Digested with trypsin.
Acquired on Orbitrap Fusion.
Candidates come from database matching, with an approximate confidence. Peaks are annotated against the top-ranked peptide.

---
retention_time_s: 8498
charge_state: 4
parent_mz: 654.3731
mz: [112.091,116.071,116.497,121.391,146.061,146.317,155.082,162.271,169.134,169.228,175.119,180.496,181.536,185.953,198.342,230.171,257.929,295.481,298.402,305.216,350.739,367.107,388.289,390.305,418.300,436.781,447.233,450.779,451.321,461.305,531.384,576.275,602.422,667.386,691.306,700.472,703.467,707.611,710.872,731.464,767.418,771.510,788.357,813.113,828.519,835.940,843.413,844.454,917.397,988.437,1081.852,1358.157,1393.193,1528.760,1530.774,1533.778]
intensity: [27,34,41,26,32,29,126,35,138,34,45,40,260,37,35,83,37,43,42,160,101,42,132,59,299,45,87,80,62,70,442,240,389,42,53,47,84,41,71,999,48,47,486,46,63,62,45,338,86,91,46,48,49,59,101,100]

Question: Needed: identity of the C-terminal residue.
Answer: Arginine [R].

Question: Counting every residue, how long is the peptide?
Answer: Residues: 19.

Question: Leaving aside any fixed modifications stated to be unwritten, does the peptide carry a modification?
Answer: Yes, this peptide has a TMTpro tag on the N-terminus and a TMTpro tag on K10.

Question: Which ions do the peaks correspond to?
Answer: 175.119 y1, 447.233 y4, 576.275 y5, 691.306 y6, 788.357 y7, 917.397 y8, 988.437 y9, 710.872 y10 2+, 767.418 y11 2+, 844.454 y13 2+, 418.300 b1, 531.384 b2, 602.422 b3, 731.464 b4, 828.519 b5, 835.940 y13-NH3 2+, 390.305 a1, 703.467 a4, 155.082 int PG, 700.472 int PGIK(tmtpro), 771.510 int PGIK(tmtpro)A, 305.216 whole tag

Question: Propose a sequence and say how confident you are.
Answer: {"(tmtpro)-LLAEPVPGIK(tmtpro)AEPDESNAR": "very high, 99%"}

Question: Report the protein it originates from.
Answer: Ubiquitin-conjugating enzyme E2 N (Ube2n, P61089), residues 15 to 33.

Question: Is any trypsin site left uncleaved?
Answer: It contains 1, located after K10.

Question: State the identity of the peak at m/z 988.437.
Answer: The ion y9 gives the peak at m/z 988.437; it corresponds to the last 9 residues (AEPDESNAR), charge 1+.

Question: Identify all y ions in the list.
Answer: y1, y4, y5, y6, y7, y8, y9, y10, y11 and y13.